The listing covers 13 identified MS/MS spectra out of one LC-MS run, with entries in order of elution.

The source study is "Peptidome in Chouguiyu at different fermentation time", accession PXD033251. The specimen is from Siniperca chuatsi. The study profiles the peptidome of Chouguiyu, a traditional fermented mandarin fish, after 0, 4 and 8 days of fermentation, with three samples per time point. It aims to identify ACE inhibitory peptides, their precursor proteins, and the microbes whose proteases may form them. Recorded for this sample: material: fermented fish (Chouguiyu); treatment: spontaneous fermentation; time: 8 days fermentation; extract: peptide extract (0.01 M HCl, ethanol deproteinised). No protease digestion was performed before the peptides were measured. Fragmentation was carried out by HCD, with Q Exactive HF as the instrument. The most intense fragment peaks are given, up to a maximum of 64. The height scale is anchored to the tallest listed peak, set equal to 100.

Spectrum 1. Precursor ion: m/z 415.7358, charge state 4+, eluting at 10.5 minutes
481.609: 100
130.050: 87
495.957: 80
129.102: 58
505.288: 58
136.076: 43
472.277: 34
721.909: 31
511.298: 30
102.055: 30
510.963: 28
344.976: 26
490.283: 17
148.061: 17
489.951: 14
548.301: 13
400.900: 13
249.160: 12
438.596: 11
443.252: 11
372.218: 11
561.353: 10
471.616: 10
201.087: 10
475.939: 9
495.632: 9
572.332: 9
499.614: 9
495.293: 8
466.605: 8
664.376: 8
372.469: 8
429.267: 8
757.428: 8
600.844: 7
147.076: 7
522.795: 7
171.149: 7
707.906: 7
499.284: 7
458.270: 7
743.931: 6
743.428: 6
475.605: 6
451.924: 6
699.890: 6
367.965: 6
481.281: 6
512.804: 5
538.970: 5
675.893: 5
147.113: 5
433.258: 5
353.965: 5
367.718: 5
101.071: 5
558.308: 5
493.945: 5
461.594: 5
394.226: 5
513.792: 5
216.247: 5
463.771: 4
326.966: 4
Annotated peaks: 147.076 (y1 +Q), 433.258 (b3 +YLR), 561.353 (b4 +K), 394.226 (b6^2 +PE), 458.270 (b7^2 +K), 522.795 (b8^2 +E), 600.844 (b9^2 +R), 400.900 (b9^3), 438.596 (b10^3 +I), 721.909 (b11^2 +E), 481.609 (b11^3), 757.428 (b12^2 +A), 505.288 (b12^3), 130.050 (y1-NH3), 201.087 (y2-NH3), 513.792 (b8-H2O^2), 249.160 (a2), 511.298 (internal RKPE), 101.071 (Imm-Q), 102.055 (Imm-E), 136.076 (Imm-Y)
Leading candidate: YLRKPEKERIEAQ [high]
Formula: C73H122N22O22

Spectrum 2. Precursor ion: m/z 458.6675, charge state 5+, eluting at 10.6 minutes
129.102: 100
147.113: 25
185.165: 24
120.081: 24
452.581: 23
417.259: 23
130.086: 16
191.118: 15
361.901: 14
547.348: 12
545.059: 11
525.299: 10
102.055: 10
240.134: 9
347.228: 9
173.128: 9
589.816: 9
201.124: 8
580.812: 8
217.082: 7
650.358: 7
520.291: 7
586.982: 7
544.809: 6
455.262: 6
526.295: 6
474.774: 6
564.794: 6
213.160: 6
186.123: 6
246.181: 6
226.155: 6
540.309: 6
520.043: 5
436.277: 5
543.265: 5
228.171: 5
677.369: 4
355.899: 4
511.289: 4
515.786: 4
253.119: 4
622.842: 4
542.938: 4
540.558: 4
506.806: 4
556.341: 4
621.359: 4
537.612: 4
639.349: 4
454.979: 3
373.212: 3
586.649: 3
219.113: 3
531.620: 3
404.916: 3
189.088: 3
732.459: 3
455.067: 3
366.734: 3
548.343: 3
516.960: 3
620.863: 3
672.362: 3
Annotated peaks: 147.113 (y1 +K), 246.181 (y2 +V), 347.228 (y3 +T), 547.348 (y5 +TV), 732.459 (y7 +GK), 366.734 (y7^2), 417.259 (y8^2 +T), 474.774 (y9^2 +D), 525.299 (y10^2 +T), 589.816 (y11^2 +E), 639.349 (y12^2 +V), 650.358 (y19^3), 213.160 (b2 +LV), 506.806 (b10^2), 556.341 (b11^2 +V), 620.863 (b12^2 +E), 129.102 (y1-H2O), 130.086 (y1-NH3), 228.171 (y2-H2O), 580.812 (y11-H2O^2), 185.165 (a2), 455.067 (p-H2O^5), 455.262 (p-NH3^5), 102.055 (Imm-E), 621.359 (b12^2 M+1)
Leading candidate: LVKKEGGKATVETDTGKTVTVK [high]
Formula: C99H177N27O34

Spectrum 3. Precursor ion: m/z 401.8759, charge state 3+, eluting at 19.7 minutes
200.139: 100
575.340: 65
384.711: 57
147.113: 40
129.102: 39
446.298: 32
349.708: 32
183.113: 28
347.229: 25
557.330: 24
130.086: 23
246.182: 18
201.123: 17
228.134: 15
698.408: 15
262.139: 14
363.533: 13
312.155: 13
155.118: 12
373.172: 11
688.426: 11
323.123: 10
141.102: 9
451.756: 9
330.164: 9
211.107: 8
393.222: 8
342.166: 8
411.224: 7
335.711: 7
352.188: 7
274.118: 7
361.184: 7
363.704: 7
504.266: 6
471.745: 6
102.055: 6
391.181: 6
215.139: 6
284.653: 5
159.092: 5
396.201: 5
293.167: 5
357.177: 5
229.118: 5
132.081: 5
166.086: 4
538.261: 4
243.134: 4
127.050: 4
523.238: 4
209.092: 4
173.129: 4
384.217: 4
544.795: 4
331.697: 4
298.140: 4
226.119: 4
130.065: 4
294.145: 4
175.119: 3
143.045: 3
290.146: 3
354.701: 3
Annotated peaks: 147.113 (y1 +K), 262.139 (y2 +D), 391.181 (y3 +E), 504.266 (y4 +I), 451.756 (y7^2 +RKN), 544.795 (y8^2 +W), 363.533 (y8^3), 471.745 (b7^2), 129.102 (y1-H2O), 130.086 (y1-NH3), 373.172 (y3-H2O), 284.653 (b4-H2O^2), 342.166 (b5-NH3^2), 274.118 (a2), 396.201 (p-NH3^3), 102.055 (Imm-E), 159.092 (Imm-W)
Leading candidate: DWRKNIEDK [high]
Formula: C52H82N16O17

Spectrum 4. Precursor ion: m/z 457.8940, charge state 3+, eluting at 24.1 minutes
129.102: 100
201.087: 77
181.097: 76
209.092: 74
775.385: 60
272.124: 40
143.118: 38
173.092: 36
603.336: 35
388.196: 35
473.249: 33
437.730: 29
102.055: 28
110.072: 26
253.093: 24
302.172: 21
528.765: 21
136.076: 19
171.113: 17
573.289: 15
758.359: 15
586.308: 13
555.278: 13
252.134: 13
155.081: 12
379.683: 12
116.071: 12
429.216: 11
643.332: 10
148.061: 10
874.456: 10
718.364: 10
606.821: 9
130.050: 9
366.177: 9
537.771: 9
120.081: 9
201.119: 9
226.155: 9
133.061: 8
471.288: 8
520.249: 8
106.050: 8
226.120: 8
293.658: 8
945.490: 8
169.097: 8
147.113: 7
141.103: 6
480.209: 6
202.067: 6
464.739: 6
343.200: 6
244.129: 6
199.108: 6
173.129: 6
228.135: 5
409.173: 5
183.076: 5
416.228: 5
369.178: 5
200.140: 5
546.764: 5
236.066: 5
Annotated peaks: 133.061 (y1 +N), 603.336 (y4 +WRK), 302.172 (y4^2), 718.364 (y5 +D), 775.385 (y6 +G), 388.196 (y6^2), 874.456 (y7 +V), 437.730 (y7^2), 945.490 (y8 +A), 473.249 (y8^2), 537.771 (y9^2 +E), 573.289 (y10^2 +A), 244.129 (y2-NH3), 586.308 (y4-NH3), 293.658 (y4-NH3^2), 758.359 (y6-NH3), 379.683 (y6-NH3^2), 429.216 (y7-NH3^2), 464.739 (y8-NH3^2), 528.765 (y9-H2O^2), 209.092 (b2-H2O), 409.173 (b4-H2O), 480.209 (b5-H2O), 102.055 (a1), 199.108 (a2), 141.103 (internal PA-CO), 143.118 (internal AV-CO), 169.097 (internal PA), 171.113 (internal AV), 173.092 (internal AE-CO), 183.076 (internal AE-H2O), 201.087 (internal AE), 228.135 (internal AVG), 272.124 (internal AEA), 369.178 (internal PAEA)
Leading candidate: EPAEAVGDWRKN [high]
Formula: C59H90N18O20

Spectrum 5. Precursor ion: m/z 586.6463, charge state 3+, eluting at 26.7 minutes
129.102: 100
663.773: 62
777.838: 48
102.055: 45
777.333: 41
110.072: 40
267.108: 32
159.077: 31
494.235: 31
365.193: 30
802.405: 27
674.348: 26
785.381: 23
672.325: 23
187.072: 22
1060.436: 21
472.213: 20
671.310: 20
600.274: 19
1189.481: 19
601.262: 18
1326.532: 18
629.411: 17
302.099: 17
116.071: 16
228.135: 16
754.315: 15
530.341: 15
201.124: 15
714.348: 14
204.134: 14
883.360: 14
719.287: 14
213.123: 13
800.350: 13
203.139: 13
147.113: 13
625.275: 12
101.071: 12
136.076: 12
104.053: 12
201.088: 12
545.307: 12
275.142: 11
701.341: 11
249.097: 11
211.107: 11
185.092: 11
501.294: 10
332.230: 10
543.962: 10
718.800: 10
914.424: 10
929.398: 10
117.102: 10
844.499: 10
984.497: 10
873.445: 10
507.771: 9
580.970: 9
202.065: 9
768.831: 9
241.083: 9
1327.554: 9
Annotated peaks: 530.341 (y4), 629.411 (y5 +V), 844.499 (y7 +SQ), 601.262 (b5), 714.348 (b6 +I), 785.381 (b7 +A), 914.424 (b8 +E), 241.083 (b2-H2O), 102.055 (a1), 580.970 (p-NH3^3), 101.071 (Imm-Q)
Leading candidate: EERADIAESQVNKLR [fairly high]
Formula: C72H124N24O27

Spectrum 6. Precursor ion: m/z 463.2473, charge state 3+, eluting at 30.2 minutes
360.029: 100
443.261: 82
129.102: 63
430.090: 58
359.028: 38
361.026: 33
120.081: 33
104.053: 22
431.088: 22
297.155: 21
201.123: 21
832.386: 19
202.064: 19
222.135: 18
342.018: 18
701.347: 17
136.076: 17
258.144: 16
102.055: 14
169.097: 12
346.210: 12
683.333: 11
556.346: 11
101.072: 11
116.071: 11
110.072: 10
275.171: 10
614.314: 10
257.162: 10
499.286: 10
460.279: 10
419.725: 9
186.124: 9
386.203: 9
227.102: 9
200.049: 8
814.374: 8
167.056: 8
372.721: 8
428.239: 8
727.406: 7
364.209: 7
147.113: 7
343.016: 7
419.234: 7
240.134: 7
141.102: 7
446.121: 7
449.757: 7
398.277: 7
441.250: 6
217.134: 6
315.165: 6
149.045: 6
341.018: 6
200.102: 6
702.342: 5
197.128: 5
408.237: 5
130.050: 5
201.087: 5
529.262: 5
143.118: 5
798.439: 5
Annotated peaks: 147.113 (y1 +K), 275.171 (y2 +Q), 346.210 (y3 +A), 443.261 (y4 +P), 222.135 (y4^2), 556.346 (y5 +I), 186.124 (b2 +KG), 315.165 (b3 +E), 386.203 (b4 +A), 499.286 (b5 +I), 614.314 (b6 +D), 701.347 (b7 +S), 832.386 (b8 +M), 129.102 (y1-H2O), 257.162 (y2-H2O), 258.144 (y2-NH3), 169.097 (b2-NH3), 297.155 (b3-H2O), 683.333 (b7-H2O), 814.374 (b8-H2O), 101.072 (Imm-Q), 102.055 (Imm-E), 104.053 (Imm-M)
Leading candidate: KGEAIDSMIPAQK [high]
Formula: C59H102N16O20S

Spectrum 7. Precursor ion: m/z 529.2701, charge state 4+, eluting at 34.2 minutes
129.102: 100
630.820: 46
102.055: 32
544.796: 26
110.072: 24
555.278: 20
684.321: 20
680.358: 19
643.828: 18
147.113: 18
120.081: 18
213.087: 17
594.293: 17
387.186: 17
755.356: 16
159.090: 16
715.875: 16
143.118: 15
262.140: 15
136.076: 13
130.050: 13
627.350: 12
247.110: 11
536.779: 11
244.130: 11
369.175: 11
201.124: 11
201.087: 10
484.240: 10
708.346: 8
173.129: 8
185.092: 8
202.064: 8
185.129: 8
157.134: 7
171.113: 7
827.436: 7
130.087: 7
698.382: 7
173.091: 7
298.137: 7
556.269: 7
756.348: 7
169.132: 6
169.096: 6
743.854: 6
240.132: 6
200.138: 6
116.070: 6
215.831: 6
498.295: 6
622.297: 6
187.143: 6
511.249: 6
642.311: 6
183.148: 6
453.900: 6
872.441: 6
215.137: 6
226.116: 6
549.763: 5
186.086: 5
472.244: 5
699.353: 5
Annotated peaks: 147.113 (y1 +K), 262.140 (y2 +D), 544.796 (y8^2), 630.820 (y10^2 +GD), 680.358 (y11^2 +V), 715.875 (y12^2 +A), 387.186 (b3 +KEE), 484.240 (b4 +P), 555.278 (b5 +A), 684.321 (b6 +E), 755.356 (b7 +A), 129.102 (y1-H2O), 130.087 (y1-NH3), 244.130 (y2-H2O), 240.132 (b2-H2O), 369.175 (b3-H2O), 185.092 (b3-H2O^2), 298.137 (internal EPA), 102.055 (Imm-E), 159.090 (Imm-W)
Leading candidate: KEEPAEAVGDWRKNIEDK [high]
Formula: C91H144N26O32

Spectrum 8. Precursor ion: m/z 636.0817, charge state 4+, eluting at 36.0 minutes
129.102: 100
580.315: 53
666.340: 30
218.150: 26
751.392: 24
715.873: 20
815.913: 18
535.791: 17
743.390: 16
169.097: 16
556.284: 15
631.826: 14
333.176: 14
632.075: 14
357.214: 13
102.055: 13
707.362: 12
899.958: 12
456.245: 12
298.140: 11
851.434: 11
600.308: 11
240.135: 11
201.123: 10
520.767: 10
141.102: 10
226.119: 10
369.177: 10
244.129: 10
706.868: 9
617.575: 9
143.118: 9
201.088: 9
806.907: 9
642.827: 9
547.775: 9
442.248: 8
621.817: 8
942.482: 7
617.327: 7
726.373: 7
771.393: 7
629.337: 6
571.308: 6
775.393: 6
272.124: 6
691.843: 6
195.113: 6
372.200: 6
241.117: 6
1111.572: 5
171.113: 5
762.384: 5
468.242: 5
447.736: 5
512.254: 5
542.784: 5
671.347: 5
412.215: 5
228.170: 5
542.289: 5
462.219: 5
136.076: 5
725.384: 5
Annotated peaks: 218.150 (y2 +KA), 333.176 (y3 +D), 462.219 (y4 +E), 580.315 (y9^2), 666.340 (y11^2 +GD), 715.873 (y12^2 +V), 751.392 (y13^2 +A), 815.913 (y14^2 +E), 851.434 (y15^2 +A), 899.958 (y16^2 +P), 600.308 (y16^3), 357.214 (b3 +KEV), 743.390 (b6 +KEE), 372.200 (b6^2), 456.245 (b8^2 +PA), 520.767 (b9^2 +E), 1111.572 (b10 +A), 556.284 (b10^2), 691.843 (b13^2 +VGD), 775.393 (b20^3), 201.123 (y2-NH3), 571.308 (y9-H2O^2), 706.868 (y12-H2O^2), 707.362 (y12-NH3^2), 806.907 (y14-H2O^2), 240.135 (b2-H2O), 241.117 (b2-NH3), 725.384 (b6-H2O), 726.373 (b6-NH3), 412.215 (b7-NH3^2), 447.736 (b8-NH3^2), 512.254 (b9-NH3^2), 547.775 (b10-NH3^2), 631.826 (p-NH3^4), 141.102 (internal PA-CO), 143.118 (internal AV-CO), 169.097 (internal PA), 171.113 (internal AV), 201.088 (internal AE), 228.170 (internal VK), 244.129 (internal DK), 272.124 (internal AEA), 298.140 (internal EPA), 369.177 (internal PAEA), 102.055 (Imm-E), 632.075 (p-NH3^4 M+1)
Leading candidate: KEVKEEPAEAVGDWRKNIEDKA [high]
Formula: C110H177N31O38

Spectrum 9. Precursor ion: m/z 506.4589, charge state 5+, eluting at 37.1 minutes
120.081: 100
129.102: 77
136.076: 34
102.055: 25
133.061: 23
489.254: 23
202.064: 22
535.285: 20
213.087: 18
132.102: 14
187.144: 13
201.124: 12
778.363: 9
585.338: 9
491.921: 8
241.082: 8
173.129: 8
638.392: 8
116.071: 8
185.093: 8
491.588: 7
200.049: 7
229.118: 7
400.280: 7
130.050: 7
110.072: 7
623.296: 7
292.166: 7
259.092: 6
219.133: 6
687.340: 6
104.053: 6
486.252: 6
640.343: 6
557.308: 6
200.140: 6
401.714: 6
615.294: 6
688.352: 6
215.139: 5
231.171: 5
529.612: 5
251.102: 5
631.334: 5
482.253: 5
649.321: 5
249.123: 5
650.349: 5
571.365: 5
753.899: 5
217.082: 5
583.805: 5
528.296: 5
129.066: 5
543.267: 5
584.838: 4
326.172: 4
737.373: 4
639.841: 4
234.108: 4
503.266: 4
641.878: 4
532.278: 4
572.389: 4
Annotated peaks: 132.102 (y1 +L), 231.171 (y2 +V), 532.278 (y9^2), 639.841 (y11^2 +SK), 753.899 (y13^2 +DL), 535.285 (y14^3 +P), 292.166 (b2 +YK), 649.321 (b5 +VEE), 778.363 (b6 +E), 631.334 (y11-NH3^2), 326.172 (internal PDL), 102.055 (Imm-E), 104.053 (Imm-M), 110.072 (Imm-H), 120.081 (Imm-F), 136.076 (Imm-Y), 640.343 (y11^2 M+1)
Leading candidate: YKVEEEFPDLSKHNNHMAKVL [fairly high]
Formula: C113H174N30O34S

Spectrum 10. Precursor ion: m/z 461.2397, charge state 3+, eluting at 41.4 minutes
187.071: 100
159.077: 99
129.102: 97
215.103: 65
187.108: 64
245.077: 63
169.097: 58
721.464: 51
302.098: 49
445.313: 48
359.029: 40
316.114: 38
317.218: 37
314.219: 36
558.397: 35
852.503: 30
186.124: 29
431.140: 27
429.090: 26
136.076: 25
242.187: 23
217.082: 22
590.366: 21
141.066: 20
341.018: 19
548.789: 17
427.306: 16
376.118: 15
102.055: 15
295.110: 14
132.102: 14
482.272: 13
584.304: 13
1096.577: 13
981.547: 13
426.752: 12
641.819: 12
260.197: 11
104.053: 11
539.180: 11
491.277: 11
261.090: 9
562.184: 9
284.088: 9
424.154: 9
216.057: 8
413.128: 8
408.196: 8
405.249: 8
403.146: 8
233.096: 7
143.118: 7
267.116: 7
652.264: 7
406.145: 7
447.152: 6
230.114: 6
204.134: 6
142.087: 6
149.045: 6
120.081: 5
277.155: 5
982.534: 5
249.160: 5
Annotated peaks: 132.102 (y1 +L), 260.197 (y2 +K), 317.218 (y3 +G), 445.313 (y4 +K), 558.397 (y5 +L), 721.464 (y6 +Y), 852.503 (y7 +M), 426.752 (y7^2), 981.547 (y8 +E), 491.277 (y8^2), 1096.577 (y9 +D), 548.789 (y9^2), 584.304 (y10^2 +A), 641.819 (y11^2 +D), 215.103 (b2 +VD), 242.187 (y2-H2O), 482.272 (y8-H2O^2), 187.108 (a2), 302.098 (internal DAD), 314.219 (internal KGK), 316.114 (internal ADE), 376.118 (internal DEM), 405.249 (internal YLK), 406.145 (internal EMY-H2O), 408.196 (internal MYL), 424.154 (internal EMY), 431.140 (internal DADE), 447.152 (internal ADEM), 539.180 (internal DEMY), 102.055 (Imm-E), 104.053 (Imm-M), 136.076 (Imm-Y)
Leading candidate: VDADEMYLKGKL [high]
Formula: C61H100N14O20S

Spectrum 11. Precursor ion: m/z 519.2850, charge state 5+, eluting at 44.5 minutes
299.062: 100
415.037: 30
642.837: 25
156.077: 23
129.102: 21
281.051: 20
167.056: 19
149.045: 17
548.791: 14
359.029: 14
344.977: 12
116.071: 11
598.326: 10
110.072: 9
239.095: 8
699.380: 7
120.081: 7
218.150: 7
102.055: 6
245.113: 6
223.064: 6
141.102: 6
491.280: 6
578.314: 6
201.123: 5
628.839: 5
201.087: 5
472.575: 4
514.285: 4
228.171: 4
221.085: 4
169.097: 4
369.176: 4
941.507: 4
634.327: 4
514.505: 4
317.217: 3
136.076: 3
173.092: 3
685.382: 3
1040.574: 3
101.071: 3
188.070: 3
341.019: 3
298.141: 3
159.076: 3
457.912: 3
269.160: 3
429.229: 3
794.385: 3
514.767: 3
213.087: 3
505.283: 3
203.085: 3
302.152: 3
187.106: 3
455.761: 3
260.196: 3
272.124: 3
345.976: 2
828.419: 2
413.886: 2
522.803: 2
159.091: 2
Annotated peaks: 156.077 (y1 +H), 269.160 (y2 +L), 455.761 (y8^2), 491.280 (y9^2 +A), 548.791 (y10^2 +D), 598.326 (y11^2 +V), 514.285 (b9^2), 578.314 (b10^2 +Q), 642.837 (b11^2 +E), 699.380 (b12^2 +L), 213.087 (b2-H2O), 505.283 (b9-H2O^2), 634.327 (b11-NH3^2), 101.071 (Imm-Q), 102.055 (Imm-E), 110.072 (Imm-H)
Leading candidate: TERGRKVAEQELVDASERVGLLH [fairly high]
Formula: C109H186N36O37

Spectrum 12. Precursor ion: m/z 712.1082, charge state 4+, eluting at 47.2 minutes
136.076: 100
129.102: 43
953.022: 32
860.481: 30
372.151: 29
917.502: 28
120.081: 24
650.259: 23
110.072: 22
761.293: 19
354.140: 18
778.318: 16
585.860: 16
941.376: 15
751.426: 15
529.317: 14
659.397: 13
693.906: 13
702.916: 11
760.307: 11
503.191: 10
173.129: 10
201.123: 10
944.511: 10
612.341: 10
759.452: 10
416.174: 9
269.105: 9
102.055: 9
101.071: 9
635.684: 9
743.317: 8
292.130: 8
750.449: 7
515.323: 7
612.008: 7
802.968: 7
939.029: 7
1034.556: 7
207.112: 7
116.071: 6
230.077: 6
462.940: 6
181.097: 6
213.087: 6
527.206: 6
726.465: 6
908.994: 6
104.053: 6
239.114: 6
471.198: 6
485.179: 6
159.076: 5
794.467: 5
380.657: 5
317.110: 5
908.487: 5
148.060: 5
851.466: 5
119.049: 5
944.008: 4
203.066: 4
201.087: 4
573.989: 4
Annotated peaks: 372.151 (y3 +HTD), 503.191 (y4 +M), 650.259 (y5 +F), 778.318 (y6 +Q), 941.376 (y7 +Y), 471.198 (y7^2), 129.102 (b2^2 +KK), 726.465 (b6), 529.317 (b9^2 +PPH), 585.860 (b10^2 +I), 659.397 (b11^2 +F), 702.916 (b12^2 +S), 759.452 (b13^2 +I), 802.968 (b14^2 +S), 860.481 (b15^2 +D), 573.989 (b15^3), 917.502 (b16^2 +N), 612.008 (b16^3), 953.022 (b17^2 +A), 635.684 (b17^3), 1034.556 (b18^2 +Y), 354.140 (y3-H2O), 485.179 (y4-H2O), 760.307 (y6-H2O), 761.293 (y6-NH3), 380.657 (y6-H2O^2), 693.906 (b12-H2O^2), 750.449 (b13-H2O^2), 908.994 (b16-NH3^2), 944.008 (b17-H2O^2), 944.511 (b17-NH3^2), 173.129 (internal SI-CO), 201.087 (internal EA), 201.123 (internal SI), 203.066 (internal SD), 230.077 (internal DN), 239.114 (internal HT), 269.105 (internal MH), 292.130 (internal YQ), 317.110 (internal SDN), 416.174 (internal FMH), 101.071 (Imm-Q), 102.055 (Imm-E), 104.053 (Imm-M), 110.072 (Imm-H), 120.081 (Imm-F), 136.076 (Imm-Y), 612.341 (b16^3 M+1)
Leading candidate: KKRIEAPPHIFSISDNAYQFMHTD [high]
Formula: C128H193N35O37S

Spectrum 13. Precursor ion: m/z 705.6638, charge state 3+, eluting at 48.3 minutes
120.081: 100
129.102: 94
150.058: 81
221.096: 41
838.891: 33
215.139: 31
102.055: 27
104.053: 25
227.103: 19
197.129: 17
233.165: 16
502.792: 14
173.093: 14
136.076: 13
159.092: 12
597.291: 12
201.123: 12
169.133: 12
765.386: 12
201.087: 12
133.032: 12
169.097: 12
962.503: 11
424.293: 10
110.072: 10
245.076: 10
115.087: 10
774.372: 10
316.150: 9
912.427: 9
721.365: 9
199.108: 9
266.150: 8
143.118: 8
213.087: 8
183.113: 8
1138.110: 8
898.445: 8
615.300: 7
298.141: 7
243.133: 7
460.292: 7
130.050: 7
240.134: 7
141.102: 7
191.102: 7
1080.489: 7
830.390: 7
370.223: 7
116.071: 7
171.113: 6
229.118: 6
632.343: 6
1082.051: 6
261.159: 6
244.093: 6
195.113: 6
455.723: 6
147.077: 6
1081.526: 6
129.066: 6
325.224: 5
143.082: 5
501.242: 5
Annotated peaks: 150.058 (y1 +M), 221.096 (y2 +A), 261.159 (b2 +FL), 460.292 (b4 +KA), 632.343 (b6 +GD), 774.372 (b16^2), 838.891 (b17^2 +E), 912.427 (b18^2 +F), 233.165 (a2), 244.093 (internal AGD), 102.055 (Imm-E), 104.053 (Imm-M), 120.081 (Imm-F)
Leading candidate: FLKAGDSDGDGKIGADEFAAM [fairly high]
Formula: C91H139N23O33S